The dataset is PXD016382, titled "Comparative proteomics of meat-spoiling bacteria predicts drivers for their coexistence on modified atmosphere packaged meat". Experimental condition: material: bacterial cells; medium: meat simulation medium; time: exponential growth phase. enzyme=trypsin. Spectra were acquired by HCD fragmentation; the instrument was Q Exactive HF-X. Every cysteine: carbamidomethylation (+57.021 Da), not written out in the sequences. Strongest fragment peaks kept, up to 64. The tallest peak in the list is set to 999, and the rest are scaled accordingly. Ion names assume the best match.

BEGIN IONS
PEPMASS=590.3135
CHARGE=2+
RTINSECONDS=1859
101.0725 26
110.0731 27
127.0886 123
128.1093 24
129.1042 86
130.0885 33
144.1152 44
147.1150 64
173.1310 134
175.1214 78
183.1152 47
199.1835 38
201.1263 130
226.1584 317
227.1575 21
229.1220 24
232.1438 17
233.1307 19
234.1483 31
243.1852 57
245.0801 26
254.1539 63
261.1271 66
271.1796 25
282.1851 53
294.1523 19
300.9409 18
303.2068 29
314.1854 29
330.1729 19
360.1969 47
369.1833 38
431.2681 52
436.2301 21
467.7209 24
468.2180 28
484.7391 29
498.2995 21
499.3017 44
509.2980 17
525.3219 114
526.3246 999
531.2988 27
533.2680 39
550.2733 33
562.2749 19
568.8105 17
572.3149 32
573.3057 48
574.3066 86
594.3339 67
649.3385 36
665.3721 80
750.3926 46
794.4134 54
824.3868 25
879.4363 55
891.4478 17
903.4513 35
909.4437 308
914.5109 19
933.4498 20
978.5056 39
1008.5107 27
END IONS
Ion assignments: 129.1042 [y1-H2O] | 130.0885 [y1-NH3] | 144.1152 [a1] | 147.1150 [y1] | 243.1852 [a2] | 254.1539 [b2-NH3] | 271.1796 [b2] | 303.2068 [y3] | 369.1833 [b3-NH3] | 431.2681 [y5] | 467.7209 [b9++] | 468.2180 [b9++ M+1] | 594.3339 [y6] | 665.3721 [y7] | 794.4134 [y8] | 909.4437 [y9] | 1008.5107 [y10]
Possible identities:
* [Carbamyl]-KVDEAYGAGVK (0.80)
* K[Carbamyl]VDEAYGAGVK (0.05)
Positional isomers that this scan does not fully resolve.
Taxon: Brochothrix thermosphacta; Measured neutral mass: 1178.612 Da